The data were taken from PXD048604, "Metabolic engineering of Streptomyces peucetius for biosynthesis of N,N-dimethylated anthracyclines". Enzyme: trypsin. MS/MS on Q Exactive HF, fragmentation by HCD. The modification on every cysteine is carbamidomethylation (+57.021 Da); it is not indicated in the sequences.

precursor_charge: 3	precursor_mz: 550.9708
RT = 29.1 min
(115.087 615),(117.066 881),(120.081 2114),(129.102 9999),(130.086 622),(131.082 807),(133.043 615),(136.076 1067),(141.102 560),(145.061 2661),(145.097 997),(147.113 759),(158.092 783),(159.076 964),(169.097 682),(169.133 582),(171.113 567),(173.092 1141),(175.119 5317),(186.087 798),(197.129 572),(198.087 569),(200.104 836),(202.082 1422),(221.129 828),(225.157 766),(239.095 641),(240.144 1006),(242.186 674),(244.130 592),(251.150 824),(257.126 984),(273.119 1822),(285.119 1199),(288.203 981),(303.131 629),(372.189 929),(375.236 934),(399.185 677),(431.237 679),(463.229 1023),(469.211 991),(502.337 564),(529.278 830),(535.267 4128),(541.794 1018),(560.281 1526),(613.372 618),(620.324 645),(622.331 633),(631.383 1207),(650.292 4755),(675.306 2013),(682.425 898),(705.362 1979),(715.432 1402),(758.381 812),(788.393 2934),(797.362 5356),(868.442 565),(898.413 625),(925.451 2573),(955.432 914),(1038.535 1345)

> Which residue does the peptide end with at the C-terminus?
Arginine (R)

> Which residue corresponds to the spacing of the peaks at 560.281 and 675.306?
For a gap of 115.025, the match is aspartate (D), with residue mass 115.027.

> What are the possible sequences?
LKSGQVLHLDEANAR
Match confidence: 0.99

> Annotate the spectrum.
158.092,y(1)-NH3+
175.119,y(1)+
242.186,b(2)+
257.126,internal ANA
273.119,internal SGQ
372.189,internal SGQV
431.237,y(4)+
463.229,y(8)++
560.281,y(5)+
613.372,b(6)+
675.306,y(6)+
705.362,y(13)++
788.393,y(7)+
925.451,y(8)+
1038.535,y(9)+
Probably mixed in: SGGTFDCSLR (2+), giving b(2)+ 145.061, b(3)+ 202.082, y(2)+ 288.203, b(4)+ 303.131, y(3)+ 375.236, y(4)+ 535.267, y(5)+ 650.292, y(6)+ 797.362, y(7)+ 898.413, y(8)+ 955.432